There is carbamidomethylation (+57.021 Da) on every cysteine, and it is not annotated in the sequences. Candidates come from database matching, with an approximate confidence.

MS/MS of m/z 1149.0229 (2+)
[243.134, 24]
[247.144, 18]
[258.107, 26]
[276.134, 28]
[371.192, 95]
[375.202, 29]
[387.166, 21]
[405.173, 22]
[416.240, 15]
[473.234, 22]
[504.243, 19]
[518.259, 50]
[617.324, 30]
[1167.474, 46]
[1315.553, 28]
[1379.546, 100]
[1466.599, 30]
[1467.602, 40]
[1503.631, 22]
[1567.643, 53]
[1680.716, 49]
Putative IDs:
- IEQFVITSPDNNESWDM(+15.99)QK | probable
Modified residues: oxidation on M17
Molecular formula: C99H149N25O36S
Theoretical neutral mass: 2296.0318 Da
Error: -0.2 ppm
Matched intensity: 95%
Bond coverage: 8 of 18
Protein match: serine--tRNA ligase (PANT1444_LOCUS15412, A0A7S0F1D6)
Protein positions: 289-307
Measured neutral mass: 2296.031 Da
Stretches of unproven order: I1-E2, P9-D10, N11-K19
Peak labels:
1379.546: y11
371.192: b3
1567.643: y13
518.259: b4
1680.716: y14
1167.474: y9
1467.602: y12 iso1
617.324: b5
1466.599: y12
375.202: int QFV
1315.553: y11-CH4SO
276.134: int QF
258.107: int EQ
243.134: b2
405.173: y3-NH3
1503.631: y13-CH4SO
473.234: y4-CH4SO
504.243: int EQFV
247.144: int FV

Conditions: Sampled organism(s): Phaeocystis antarctica. Protease used: trypsin. Measurements were performed with Q Exactive as the instrument.